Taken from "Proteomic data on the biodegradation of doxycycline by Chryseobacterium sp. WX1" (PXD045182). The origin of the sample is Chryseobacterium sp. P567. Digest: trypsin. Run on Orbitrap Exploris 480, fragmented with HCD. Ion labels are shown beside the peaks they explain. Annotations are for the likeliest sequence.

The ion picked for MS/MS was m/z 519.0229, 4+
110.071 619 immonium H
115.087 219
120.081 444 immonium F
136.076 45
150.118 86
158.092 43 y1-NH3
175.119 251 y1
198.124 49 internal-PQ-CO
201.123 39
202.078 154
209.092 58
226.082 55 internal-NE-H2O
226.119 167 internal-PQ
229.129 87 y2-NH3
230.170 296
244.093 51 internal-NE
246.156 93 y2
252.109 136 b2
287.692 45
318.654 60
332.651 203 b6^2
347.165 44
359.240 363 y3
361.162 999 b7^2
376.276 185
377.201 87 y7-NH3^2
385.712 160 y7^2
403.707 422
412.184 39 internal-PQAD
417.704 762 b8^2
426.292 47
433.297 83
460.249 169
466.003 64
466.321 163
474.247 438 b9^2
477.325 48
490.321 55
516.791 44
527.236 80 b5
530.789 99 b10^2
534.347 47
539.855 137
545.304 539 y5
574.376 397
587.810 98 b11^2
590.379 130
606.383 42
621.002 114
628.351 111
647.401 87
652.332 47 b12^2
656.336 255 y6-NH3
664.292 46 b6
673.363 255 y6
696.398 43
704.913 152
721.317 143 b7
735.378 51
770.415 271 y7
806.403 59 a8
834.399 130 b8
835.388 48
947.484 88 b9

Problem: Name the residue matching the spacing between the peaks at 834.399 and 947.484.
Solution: The observed gap, 113.085, agrees with the residue mass of leucine or isoleucine (L/I), 113.084.

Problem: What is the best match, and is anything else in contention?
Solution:
#1 HNFAGHGIIINEPQADIAR (confidence 99%)

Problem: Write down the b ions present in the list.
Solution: b2, b5, b6, b7, b8, b9, b10, b11 and b12.